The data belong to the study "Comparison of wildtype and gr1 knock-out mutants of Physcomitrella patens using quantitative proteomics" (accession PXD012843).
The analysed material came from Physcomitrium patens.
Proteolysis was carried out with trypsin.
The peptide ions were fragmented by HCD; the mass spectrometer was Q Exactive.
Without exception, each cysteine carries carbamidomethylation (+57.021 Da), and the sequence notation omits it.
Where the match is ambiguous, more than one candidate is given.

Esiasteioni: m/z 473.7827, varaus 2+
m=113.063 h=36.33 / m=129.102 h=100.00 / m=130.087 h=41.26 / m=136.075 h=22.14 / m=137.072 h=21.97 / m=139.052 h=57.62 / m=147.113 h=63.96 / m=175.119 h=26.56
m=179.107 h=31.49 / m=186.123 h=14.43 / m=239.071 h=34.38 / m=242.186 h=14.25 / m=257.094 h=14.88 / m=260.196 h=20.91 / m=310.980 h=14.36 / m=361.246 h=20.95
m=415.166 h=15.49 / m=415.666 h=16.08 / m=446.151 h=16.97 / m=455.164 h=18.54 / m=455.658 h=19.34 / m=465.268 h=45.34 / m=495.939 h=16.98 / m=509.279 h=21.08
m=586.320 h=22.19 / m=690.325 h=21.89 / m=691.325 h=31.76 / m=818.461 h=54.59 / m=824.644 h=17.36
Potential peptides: {"KGSDVVTIK": "almost certain, 99%"}
Monoisotopic mass: 945.5495 Da
Explained intensity: 47%
Cleavages seen: 5 of 8
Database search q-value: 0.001
From protein: Pyruvate kinase (LOC112294523, A9TZX1)
Position in protein: 222-230
Protein's organism: Physcomitrium patens
Order not fixed by the main ion series: S3-V6
Peak identities:
m=113.063 h=36.33 "unassigned" / m=129.102 h=100.00 "y1-H2O" / m=130.087 h=41.26 "y1-NH3" / m=136.075 h=22.14 "unassigned" / m=137.072 h=21.97 "unassigned" / m=139.052 h=57.62 "unassigned" / m=147.113 h=63.96 "y1" / m=175.119 h=26.56 "unassigned"
m=179.107 h=31.49 "unassigned" / m=186.123 h=14.43 "b2" / m=239.071 h=34.38 "unassigned" / m=242.186 h=14.25 "y2-H2O" / m=257.094 h=14.88 "unassigned" / m=260.196 h=20.91 "y2" / m=310.980 h=14.36 "unassigned" / m=361.246 h=20.95 "y3"
m=415.166 h=15.49 "unassigned" / m=415.666 h=16.08 "unassigned" / m=446.151 h=16.97 "unassigned" / m=455.164 h=18.54 "unassigned" / m=455.658 h=19.34 "unassigned" / m=465.268 h=45.34 "parent-NH3^2" / m=495.939 h=16.98 "unassigned" / m=509.279 h=21.08 "unassigned"
m=586.320 h=22.19 "b6" / m=690.325 h=21.89 "unassigned" / m=691.325 h=31.76 "unassigned" / m=818.461 h=54.59 "y8" / m=824.644 h=17.36 "unassigned"